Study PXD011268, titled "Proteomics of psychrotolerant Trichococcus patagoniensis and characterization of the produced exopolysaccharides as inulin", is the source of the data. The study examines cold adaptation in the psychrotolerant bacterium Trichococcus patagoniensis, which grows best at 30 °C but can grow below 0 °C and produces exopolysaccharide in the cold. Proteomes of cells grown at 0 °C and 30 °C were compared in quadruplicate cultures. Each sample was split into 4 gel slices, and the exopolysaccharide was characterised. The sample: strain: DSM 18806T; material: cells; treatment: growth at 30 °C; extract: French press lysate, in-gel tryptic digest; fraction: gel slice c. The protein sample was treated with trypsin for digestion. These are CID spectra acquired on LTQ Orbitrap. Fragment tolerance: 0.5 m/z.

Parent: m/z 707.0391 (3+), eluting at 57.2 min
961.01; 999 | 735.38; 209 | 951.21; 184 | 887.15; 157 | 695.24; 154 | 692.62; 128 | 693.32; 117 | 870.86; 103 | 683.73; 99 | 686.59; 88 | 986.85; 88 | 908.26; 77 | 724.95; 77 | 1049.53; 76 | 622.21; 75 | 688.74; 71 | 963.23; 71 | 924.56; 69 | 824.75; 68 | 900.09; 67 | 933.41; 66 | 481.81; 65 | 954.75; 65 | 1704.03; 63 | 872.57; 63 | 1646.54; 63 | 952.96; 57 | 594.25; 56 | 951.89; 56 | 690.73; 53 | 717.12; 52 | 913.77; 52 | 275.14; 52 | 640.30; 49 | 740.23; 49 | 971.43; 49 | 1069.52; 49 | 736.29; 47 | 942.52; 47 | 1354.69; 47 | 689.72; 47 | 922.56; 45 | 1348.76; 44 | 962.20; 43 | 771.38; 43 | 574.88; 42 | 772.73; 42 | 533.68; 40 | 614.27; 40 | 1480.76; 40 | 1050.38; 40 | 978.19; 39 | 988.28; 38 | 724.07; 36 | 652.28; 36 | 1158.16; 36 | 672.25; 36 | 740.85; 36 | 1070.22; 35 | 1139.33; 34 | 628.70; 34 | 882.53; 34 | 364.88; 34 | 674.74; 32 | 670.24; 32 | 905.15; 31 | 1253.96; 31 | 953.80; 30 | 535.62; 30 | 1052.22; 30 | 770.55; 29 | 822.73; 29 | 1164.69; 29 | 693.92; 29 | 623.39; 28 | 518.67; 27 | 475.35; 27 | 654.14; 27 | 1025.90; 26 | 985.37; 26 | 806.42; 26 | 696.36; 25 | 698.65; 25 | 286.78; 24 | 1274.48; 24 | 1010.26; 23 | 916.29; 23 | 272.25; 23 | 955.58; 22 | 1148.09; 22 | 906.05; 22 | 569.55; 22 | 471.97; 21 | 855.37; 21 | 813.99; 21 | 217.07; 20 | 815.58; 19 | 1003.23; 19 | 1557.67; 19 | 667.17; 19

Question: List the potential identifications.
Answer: VVTATEAVEAVSNILM[+15.9949]EAGAK
Probability: 0.99
Alternatives: n/a

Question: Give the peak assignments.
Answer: y3 275.14, y5 475.35, y6 622.21, y7 735.38, y10 1049.53, y11^2+ 574.88, y13 1348.76, y19^2+ 961.01, b7 672.25, b8 771.38, b10 971.43, b14^2+ 692.62, b17^2+ 887.15, b19^2+ 951.21, b20^2+ 986.85, b14-H2O^2+ 683.73, a3 272.25, y6 isotope 623.39, y7 isotope 736.29, y10 isotope 1050.38

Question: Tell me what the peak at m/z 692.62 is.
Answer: You are looking at b14^2+ at m/z 692.62, which corresponds to the first 14 residues (VVTATEAVEAVSNI), charge 2+.